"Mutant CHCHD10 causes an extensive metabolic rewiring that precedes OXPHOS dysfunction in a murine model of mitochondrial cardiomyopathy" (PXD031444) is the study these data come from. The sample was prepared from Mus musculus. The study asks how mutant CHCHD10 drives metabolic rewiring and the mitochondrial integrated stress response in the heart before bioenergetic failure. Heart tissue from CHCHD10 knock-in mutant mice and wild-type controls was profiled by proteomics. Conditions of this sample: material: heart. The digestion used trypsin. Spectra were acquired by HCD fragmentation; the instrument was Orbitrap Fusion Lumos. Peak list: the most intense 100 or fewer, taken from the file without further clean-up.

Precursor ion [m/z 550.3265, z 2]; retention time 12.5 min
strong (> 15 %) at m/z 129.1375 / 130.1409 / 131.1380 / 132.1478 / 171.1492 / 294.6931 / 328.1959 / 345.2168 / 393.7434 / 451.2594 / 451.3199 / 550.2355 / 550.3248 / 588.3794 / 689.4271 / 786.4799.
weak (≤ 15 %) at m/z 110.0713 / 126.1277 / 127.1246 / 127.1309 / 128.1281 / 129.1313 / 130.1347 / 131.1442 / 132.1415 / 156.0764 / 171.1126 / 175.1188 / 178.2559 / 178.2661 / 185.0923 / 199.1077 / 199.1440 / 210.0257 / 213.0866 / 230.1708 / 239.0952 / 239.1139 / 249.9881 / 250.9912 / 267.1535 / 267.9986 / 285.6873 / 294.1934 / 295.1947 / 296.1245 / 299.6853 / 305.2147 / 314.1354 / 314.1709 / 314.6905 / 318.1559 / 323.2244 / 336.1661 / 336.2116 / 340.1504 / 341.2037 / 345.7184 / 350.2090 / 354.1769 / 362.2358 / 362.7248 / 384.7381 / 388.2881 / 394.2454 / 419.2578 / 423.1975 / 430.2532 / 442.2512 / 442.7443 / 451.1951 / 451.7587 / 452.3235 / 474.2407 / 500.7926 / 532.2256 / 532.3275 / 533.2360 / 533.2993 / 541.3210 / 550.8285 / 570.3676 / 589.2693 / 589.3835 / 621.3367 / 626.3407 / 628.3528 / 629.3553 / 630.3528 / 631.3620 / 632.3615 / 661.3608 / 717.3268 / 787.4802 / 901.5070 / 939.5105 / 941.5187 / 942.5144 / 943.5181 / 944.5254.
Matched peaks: 451.3199 = y1; 588.3794 = y2; 689.4271 = y3; 786.4799 = y4; 393.7434 = y4++; 901.5070 = y5; 451.2594 = y5++; 500.7926 = y6++; 199.1440 = b2; 314.1709 = b3; 570.3676 = y2-H2O; 384.7381 = y4-H2O++; 442.2512 = y5-H2O++; 442.7443 = y5-NH3++; 171.1492 = a2; 541.3210 = p-H2O++; 550.3248 = p++; 171.1126 = int. PT-CO; 185.0923 = int. DP-CO; 199.1077 = int. PT; 213.0866 = int. DP; 239.1139 = int. TH; 296.1245 = int. DPT-H2O; 314.1354 = int. DPT; 318.1559 = int. PTH-H2O; 336.1661 = int. PTH; 451.1951 = int. DPTH; 110.0713 = imm. H; 305.2147 = cleaved tag; 126.1277 = reporter ion; 127.1246 = reporter ion; 127.1309 = reporter ion; 128.1281 = reporter ion; 129.1313 = reporter ion; 129.1375 = reporter ion; 130.1347 = reporter ion; 130.1409 = reporter ion; 131.1380 = reporter ion; 131.1442 = reporter ion; 132.1415 = reporter ion; 132.1478 = reporter ion; 394.2454 = y4++ iso1; 451.7587 = y5++ iso1; 452.3235 = y1 iso1; 550.8285 = p++ iso1; 589.3835 = y2 iso1; 787.4802 = y4 iso1
Putative IDs:
- VVDPTHK(tmtpro), secure
Mass error: +2.4 ppm
Share of listed intensity explained: 63%
Bonds covered: 6 of 6
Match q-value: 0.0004
Measured neutral mass: 1098.638 Da
Order not fixed by the main ion series: none